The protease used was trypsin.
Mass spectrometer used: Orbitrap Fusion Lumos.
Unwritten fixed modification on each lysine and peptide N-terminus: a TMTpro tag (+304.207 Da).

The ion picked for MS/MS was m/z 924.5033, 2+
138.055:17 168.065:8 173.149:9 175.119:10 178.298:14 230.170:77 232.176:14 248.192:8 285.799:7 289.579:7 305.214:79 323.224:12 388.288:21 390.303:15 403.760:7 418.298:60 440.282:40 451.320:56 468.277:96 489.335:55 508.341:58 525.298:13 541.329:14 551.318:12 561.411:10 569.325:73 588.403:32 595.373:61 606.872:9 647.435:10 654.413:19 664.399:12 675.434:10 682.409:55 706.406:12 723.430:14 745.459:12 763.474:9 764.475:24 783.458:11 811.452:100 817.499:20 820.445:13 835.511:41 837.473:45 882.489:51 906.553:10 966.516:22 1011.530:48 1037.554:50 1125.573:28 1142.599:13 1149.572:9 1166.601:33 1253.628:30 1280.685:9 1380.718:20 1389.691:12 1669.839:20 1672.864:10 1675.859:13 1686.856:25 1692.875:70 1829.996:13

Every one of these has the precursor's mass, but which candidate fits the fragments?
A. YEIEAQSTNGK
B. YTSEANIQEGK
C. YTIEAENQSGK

C.

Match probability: 99%
Matched peaks:
m/z 305.214: whole tag
m/z 440.282: a1
m/z 451.320: y1
m/z 468.277: b1
m/z 508.341: y2
m/z 541.329: a2
m/z 551.318: b2-H2O
m/z 569.325: b2
m/z 595.373: y3
m/z 654.413: a3
m/z 664.399: b3-H2O
m/z 682.409: b3
m/z 706.406: y4-NH3
m/z 723.430: y4
m/z 783.458: a4
m/z 811.452: b4
m/z 820.445: y5-NH3
m/z 837.473: y5
m/z 882.489: b5
m/z 966.516: y6
m/z 1011.530: b6
m/z 1037.554: y7
m/z 1125.573: b7
m/z 1149.572: y8-NH3
m/z 1166.601: y8
m/z 1253.628: b8
m/z 1380.718: y10